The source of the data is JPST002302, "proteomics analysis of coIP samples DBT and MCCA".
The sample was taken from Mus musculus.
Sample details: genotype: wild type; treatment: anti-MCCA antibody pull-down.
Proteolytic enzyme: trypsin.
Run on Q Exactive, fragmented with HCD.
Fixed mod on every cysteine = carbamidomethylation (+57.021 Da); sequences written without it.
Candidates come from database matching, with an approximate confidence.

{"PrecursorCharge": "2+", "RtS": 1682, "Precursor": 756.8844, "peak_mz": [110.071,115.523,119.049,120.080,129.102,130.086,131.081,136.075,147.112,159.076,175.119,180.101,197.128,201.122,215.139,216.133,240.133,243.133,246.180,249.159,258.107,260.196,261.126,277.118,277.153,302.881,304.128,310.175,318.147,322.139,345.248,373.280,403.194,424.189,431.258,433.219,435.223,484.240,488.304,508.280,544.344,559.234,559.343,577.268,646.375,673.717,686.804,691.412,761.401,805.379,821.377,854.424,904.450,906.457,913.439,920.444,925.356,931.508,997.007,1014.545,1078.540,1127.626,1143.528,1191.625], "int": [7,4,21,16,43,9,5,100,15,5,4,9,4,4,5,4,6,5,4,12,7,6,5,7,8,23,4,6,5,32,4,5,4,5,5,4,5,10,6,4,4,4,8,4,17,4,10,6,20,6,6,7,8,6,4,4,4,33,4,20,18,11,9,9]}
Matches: {"SAYLM(+15.99)GLN(+0.98)SADLLK": 0.99}
Mods: oxidation on M5 and deamidation on N8
Theoretical neutral mass: 1511.7541 Da
Precursor mass error: +0.1 ppm
Bond coverage: 11 of 13
Measured neutral mass: 1511.754 Da
Assignments:
ion	m/z
y1-H2O+	129.102
y1-NH3+	130.086
a2+	131.081
imm Y	136.075
y1+	147.112
b2+	159.076
internal-YL-CO	249.159
y2+	260.196
internal-LM(+15.99)	261.126
internal-YL	277.153
b3-H2O+	304.128
internal-LM(+15.99)G	318.147
b3+	322.139
y3+	373.280
internal-YLM(+15.99)	424.189
b4+	435.223
y4+	488.304
y5+	559.343
y6+	646.375
y7+	761.401
y9+	931.508
y10-CH4SO+	1014.545
y10+	1078.540
y11-CH4SO+	1127.626
y11+	1191.625